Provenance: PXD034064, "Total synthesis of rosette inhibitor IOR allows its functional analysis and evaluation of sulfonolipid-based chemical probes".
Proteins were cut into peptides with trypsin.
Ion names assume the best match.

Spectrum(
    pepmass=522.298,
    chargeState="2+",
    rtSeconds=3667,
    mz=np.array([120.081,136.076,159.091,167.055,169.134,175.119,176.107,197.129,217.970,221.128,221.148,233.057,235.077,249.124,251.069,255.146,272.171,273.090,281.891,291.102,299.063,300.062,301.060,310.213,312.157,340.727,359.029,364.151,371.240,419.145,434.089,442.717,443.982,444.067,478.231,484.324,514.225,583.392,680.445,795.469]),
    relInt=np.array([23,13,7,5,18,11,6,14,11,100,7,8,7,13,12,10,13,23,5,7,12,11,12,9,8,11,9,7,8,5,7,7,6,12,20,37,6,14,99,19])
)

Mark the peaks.
175.12 -> y1 +R, 272.17 -> y2 +P, 371.24 -> y3 +V, 484.32 -> y4 +L, 583.39 -> y5 +V, 680.45 -> y6 +P, 340.73 -> y6 2+, 795.47 -> y7 +D, 249.12 -> b2 +TF, 364.15 -> b3 +D, 255.15 -> y2-NH3, 221.13 -> a2, 169.13 -> int(PV-CO), 197.13 -> int(PV), 310.21 -> int(PVL), 312.16 -> int(DPV), 120.08 -> imm(F)

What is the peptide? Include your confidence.
* TFDPVLVPR [0.99]

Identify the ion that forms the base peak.
That's a2 at m/z 221.128, in other words the first 2 residues (TF), charge 1+, minus CO.

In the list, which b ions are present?
b2 and b3.

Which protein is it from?
TonB-dependent receptor (GCM10007049_10780, A0A918PR28, Echinicola pacifica), residues 488 to 496.